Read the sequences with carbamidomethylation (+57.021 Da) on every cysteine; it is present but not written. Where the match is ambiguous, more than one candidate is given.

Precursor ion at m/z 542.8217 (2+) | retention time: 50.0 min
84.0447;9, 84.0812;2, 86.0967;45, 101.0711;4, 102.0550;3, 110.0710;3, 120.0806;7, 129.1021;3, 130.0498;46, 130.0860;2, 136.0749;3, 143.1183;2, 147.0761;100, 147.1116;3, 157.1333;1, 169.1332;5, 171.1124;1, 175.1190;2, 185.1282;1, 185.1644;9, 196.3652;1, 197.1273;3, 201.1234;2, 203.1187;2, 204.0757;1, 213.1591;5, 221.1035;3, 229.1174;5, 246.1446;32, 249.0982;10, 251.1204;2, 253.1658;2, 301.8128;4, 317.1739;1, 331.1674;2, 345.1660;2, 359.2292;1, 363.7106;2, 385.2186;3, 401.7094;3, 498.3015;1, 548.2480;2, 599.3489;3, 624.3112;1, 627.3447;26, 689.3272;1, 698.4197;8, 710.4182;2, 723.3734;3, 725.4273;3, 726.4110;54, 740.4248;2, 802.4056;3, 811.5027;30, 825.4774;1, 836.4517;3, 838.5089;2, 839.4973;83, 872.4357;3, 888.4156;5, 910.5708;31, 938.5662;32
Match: LRDIEVLVQ (99%)
PTMs: none | Molecular formula: C48H85N13O15 | Calculated mass: 1083.6288 Da | Intensity explained: 84% | Bond coverage: 6 of 8 | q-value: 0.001 | Protein: EB1 C-terminal domain-containing protein (SMACR_06655, A0A8S8ZU95) | Peptide ends: one end was not made by the enzyme | Order taken from the database: L1-D3
Peak identities: 84.04: imm E-H2O; 86.10: imm L/I; 101.07: imm Q; 102.06: imm E; 130.05: y1-NH3+; 147.08: y1+; 185.16: internal VL-CO; 213.16: internal VL; 229.12: y2-NH3+; 246.14: y2+; 253.17: b2-NH3+; 359.23: y3+; 363.71: b6++; 385.22: b3+; 498.30: b4+; 599.35: a5+; 627.34: b5+; 698.42: a6+; 726.41: b6+; 811.50: a7+; 839.50: b7+; 910.57: a8+; 938.57: b8+

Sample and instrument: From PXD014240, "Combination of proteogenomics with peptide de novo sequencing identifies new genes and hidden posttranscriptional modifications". Source species: Sordaria macrospora. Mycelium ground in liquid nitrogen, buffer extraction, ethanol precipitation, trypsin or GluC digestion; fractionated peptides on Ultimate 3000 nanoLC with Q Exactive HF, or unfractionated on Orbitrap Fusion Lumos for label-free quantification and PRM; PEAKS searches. Sample details: strain: R19027 (wild type); genotype: wild type; genome: PRJNA391581; material: mycelium; time: 7 days; medium: BMM liquid medium; method: trypsin digestion, pH 8. The protein sample was treated with trypsin for digestion.